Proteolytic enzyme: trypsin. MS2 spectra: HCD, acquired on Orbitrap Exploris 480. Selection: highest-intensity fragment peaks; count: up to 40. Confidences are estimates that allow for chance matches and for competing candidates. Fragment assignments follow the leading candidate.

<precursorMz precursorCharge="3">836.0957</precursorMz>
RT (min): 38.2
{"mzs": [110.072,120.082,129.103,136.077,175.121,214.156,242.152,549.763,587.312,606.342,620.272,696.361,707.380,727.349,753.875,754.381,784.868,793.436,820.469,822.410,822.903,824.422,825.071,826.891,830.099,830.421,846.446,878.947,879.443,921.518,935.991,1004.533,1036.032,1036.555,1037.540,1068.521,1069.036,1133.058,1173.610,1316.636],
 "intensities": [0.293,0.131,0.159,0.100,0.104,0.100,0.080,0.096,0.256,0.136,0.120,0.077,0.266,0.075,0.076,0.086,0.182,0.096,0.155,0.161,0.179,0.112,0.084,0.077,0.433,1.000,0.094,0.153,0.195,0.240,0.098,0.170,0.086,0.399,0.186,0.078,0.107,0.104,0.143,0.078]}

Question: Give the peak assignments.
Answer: immonium H 110.072, immonium F 120.082, y1+ 175.121, a2+ 214.156, b2+ 242.152, b9-NH3++ 549.763, y10++ 587.312, y5+ 606.342, b5-NH3+ 620.272, y12++ 696.361, y6+ 707.380, b12-NH3++ 727.349, y13++ 753.875, y13++ iso1 754.381, b13-NH3++ 784.868, y7+ 820.469, y14++ 822.410, precursor-H2O+++ 830.099, precursor-NH3+++ 830.421, b7-NH3+ 846.446, y15++ 878.947, y15++ iso1 879.443, y8+ 921.518, b18++ 1036.032, y9+ 1036.555, y18++ 1068.521, y19++ 1133.058, y10+ 1173.610, b11-NH3+ 1316.636

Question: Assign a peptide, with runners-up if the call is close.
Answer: QLEEHILHDAFHDTLTGLFNR (99%)

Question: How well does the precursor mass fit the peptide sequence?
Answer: Calculation gives m/z 836.0873, hence an error of +10.0 ppm.

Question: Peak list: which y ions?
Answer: y1, y5, y6, y7, y8, y9, y10, y12, y13, y14, y15, y18 and y19.

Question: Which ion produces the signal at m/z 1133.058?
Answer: For m/z 1133.058, the assignment is y19++: the last 19 residues (EEHILHDAFHDTLTGLFNR), charge 2+.

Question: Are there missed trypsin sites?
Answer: No missed sites.